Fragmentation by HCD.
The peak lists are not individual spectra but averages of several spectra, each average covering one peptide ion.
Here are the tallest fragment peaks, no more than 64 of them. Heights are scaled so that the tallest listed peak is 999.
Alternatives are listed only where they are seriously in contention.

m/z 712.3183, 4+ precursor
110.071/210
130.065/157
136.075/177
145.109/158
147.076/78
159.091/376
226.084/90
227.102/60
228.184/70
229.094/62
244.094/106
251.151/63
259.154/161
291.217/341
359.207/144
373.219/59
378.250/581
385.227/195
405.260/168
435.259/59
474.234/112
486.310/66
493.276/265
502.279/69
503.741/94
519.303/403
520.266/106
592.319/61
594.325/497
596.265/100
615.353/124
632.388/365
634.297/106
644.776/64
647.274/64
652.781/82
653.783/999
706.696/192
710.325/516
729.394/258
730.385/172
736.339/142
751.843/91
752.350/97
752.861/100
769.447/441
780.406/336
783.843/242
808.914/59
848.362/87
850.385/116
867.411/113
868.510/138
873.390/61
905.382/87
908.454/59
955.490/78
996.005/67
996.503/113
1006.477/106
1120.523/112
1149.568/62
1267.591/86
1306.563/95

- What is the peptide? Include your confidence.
  [iTRAQ4plex]-VDTRESDEDDLM[Oxidation]ENEQWTDSK[iTRAQ4plex] 99%

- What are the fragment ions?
  b10²⁺ (653.783), y2 (378.250), b11²⁺ (710.325), y4 (594.325), imm W (159.091), y1 (291.217), y5 (780.406), y3 (493.276), b12²⁺ (783.843), cleaved tag (145.109), b2 (359.207), b7²⁺ (474.234), int(EN) (244.094), b9²⁺ (596.265), b10 (1306.563), int(EN-H2O) (226.084), b14²⁺ (905.382), b13²⁺ (848.362), b10-H2O²⁺ (644.776)

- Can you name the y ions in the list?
  y1, y2, y3, y4 and y5.